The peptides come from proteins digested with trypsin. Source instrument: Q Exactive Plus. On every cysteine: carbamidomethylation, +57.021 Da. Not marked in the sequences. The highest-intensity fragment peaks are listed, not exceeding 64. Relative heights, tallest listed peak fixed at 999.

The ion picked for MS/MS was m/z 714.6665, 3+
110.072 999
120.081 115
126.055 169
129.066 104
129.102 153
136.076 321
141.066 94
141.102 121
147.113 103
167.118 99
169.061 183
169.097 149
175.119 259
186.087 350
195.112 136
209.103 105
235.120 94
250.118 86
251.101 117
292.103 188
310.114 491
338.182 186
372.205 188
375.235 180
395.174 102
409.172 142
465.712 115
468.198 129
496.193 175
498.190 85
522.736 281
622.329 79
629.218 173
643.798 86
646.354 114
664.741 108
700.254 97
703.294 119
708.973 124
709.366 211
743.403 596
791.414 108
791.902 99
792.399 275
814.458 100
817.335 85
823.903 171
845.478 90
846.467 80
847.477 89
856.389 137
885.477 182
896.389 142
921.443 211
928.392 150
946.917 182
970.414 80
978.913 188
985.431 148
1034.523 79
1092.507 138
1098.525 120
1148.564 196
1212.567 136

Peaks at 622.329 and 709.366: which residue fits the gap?
Gap of 87.037 observed, consistent with residue mass 87.032 for serine (S).

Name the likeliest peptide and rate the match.
* GDHWPSHLNLEM[Oxidation]SNAYVR: 99%

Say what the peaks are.
110.072	imm H
136.076	imm Y
175.119	y1
292.103	b3-H2O
310.114	b3
338.182	int. SHL
409.172	b7++
465.712	b8++
468.198	a4
496.193	b4
522.736	b9++
622.329	y5
643.798	b11++
709.366	y6
791.902	y14-CH4SO++
792.399	y7-CH4SO
817.335	b7
823.903	y14++
856.389	y7
921.443	y8-CH4SO
985.431	y8
1034.523	y9-CH4SO
1098.525	y9
1148.564	y10-CH4SO
1212.567	y10